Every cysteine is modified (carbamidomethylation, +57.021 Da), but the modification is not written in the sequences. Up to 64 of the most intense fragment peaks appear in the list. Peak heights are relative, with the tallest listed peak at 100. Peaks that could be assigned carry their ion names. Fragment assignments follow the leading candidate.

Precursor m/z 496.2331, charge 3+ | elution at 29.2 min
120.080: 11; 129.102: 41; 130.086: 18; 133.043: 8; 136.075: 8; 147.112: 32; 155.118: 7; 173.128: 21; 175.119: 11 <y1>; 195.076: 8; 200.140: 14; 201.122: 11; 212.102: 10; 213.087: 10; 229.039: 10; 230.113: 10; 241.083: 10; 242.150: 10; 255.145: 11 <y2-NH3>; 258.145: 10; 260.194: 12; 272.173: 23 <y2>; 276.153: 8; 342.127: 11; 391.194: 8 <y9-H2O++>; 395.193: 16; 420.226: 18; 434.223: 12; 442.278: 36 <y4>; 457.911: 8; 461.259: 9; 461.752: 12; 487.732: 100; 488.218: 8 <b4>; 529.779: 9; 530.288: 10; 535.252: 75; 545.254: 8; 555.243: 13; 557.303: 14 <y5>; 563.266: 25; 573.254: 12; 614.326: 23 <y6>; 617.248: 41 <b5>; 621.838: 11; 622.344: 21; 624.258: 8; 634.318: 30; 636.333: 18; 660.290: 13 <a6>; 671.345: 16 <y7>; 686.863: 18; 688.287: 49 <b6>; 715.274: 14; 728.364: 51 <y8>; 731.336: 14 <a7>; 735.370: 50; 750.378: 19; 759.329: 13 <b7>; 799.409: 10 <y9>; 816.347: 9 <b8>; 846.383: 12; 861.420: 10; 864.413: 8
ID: DRSEEAAGGGDGLPR [high]
Modifications: none; Elemental formula: C58H95N21O25; Theoretical neutral mass: 1485.6808 Da; Cleavages seen: 10 of 14; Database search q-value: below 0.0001; Protein: Adenylate cyclase type 2 (ADCY2, Q08462); Location: 14-28; Precursor neutral mass: 1485.677 Da
Probable co-eluting peptide: QETVDCLK (2+), giving y1 147.112, y2 260.194, y3 420.226, y4 535.252, b5 573.254, y6 735.370, y7 864.413

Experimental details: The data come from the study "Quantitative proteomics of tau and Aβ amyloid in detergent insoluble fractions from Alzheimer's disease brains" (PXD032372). The sample material stems from Homo sapiens. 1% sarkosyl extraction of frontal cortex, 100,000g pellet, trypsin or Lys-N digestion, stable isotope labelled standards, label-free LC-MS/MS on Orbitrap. Experimental condition: material: frontal cortex; clinical group: Alzheimer's disease. Cleavage enzyme: trypsin. Instrument = Orbitrap Eclipse; fragmentation = HCD.